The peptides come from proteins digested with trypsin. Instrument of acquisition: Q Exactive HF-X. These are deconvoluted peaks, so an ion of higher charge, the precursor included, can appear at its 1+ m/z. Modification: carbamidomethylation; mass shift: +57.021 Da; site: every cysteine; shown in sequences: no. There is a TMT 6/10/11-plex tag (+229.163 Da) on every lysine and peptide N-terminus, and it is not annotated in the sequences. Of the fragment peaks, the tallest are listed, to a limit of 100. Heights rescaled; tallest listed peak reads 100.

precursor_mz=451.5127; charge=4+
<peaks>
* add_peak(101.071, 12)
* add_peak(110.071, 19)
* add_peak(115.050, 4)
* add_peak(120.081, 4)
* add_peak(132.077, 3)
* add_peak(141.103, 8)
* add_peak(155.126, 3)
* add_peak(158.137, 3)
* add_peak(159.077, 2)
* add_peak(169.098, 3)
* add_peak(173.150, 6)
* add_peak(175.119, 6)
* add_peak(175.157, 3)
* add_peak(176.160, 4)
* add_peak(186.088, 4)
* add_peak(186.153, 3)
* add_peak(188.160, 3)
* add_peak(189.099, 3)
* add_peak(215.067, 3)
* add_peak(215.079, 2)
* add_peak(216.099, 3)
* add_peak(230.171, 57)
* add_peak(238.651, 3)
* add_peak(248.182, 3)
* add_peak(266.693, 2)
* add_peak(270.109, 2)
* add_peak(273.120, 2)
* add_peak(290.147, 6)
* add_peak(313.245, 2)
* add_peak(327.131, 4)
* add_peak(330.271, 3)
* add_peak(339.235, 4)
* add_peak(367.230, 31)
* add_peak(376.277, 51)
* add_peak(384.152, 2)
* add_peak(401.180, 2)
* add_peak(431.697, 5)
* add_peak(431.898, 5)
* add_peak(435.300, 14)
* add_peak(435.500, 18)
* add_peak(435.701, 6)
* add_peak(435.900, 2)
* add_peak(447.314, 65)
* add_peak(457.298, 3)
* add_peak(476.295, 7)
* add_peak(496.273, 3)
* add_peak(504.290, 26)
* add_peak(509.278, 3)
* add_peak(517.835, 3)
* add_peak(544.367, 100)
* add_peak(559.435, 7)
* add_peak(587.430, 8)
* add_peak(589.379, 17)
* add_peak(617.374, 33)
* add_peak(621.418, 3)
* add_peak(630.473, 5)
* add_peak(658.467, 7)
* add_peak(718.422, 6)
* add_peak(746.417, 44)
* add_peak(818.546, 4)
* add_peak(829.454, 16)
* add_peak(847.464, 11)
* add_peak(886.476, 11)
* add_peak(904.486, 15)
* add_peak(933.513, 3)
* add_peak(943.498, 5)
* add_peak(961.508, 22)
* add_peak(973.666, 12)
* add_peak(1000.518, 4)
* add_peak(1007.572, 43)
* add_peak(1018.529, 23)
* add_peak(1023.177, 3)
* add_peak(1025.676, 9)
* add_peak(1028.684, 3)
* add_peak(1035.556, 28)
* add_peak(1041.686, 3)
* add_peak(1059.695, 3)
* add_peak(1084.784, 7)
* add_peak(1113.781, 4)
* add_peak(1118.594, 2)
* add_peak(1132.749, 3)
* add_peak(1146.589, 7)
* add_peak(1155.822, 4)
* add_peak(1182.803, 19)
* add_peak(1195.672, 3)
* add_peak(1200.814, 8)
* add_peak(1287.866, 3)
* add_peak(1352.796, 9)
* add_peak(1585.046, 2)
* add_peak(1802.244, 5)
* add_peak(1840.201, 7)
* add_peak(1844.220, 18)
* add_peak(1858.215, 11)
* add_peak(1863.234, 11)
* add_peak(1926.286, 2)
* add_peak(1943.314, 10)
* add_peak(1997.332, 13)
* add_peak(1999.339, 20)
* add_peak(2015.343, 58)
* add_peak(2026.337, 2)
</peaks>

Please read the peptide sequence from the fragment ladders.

Precursor (4+) at m/z 451.5127: neutral mass 1802.022 Da.

We read the y series from the C-terminus, starting from water plus a proton (19.018):
y1 376.277: +357.259 = K(+229.16)
y2 447.314: +71.037 = A
y3 544.367: +97.053 = P
Taking the last y ion from MH+ leaves 1258.66 = a gap that this step does not resolve

b series | from N-terminus | start H+ (1.007):
b1 367.230: +366.223 = H with the terminal +229.16
b2 504.290: +137.060 = H
b3 617.374: +113.084 = L/I
b4 746.417: +129.043 = E
b5 847.464: +101.047 = T
b6 904.486: +57.022 = G
b7 961.508: +57.022 = G
b8 1018.529: +57.021 = G
b9 1146.589: +128.060 = Q

Between the cleavages of b 1146.589 and y 544.367, by the precursor mass: 113.08 = L/I

The sequence assigned to this spectrum is HHIETGGGQLPAK, and its computed mass is 1802.020 Da. The mass differences alone cannot distinguish L from I.

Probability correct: 99%
Explained peaks: 544.367 y3 | 447.314 y2 | 230.171 tag ion | 376.277 y1 | 746.417 b4 | 617.374 b3 | 367.230 b1 | 504.290 b2 | 1018.529 b8 | 961.508 b7 | 110.071 H immonium | 589.379 a3 | 829.454 b5-H2O | 904.486 b6 | 101.071 Q immonium | 886.476 b6-H2O | 847.464 b5 | 141.103 int(PA-CO) | 1146.589 b9 | 476.295 a2 | 718.422 a4 | 943.498 b7-H2O | 1000.518 b8-H2O | 339.235 a1 | 115.050 int(GG) | 186.088 int(GQ) | 169.098 int(PA) | 216.099 int(TGG) | 933.513 a7 | 159.077 int(TG) | 1118.594 a9 | 273.120 int(TGGG)